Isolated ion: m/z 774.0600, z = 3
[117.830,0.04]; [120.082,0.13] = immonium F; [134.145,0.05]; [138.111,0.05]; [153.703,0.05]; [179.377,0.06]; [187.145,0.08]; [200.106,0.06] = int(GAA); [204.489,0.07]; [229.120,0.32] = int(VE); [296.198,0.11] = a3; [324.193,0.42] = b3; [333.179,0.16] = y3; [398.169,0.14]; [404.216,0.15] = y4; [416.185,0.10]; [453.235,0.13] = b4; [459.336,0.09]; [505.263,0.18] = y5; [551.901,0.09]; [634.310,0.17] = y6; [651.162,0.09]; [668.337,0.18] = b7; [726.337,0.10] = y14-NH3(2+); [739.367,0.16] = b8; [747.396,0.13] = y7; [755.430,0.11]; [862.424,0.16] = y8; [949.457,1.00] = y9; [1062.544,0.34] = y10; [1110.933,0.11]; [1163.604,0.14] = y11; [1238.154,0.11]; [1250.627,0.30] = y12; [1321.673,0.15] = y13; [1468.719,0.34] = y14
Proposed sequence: (pyro)-QLVESGAAIFASTISDIETAADK 0.99
Modifications: cyclisation to pyroglutamate on the N-terminus | Calculated monoisotopic mass: 2319.1482 Da | Backbone bonds with an ion: 16 of 22 | From protein: Apoptosis-stimulating of p53 protein 1 (PPP1R13B, Q96KQ4) | Position in protein: 972-994 | Neutral mass: 2319.158 Da | Order taken from the database: Q1-V3, S5-A7, A21-K23

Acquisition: Sample organism: Homo sapiens. The enzyme used for digestion was trypsin. Precursors were fragmented using HCD.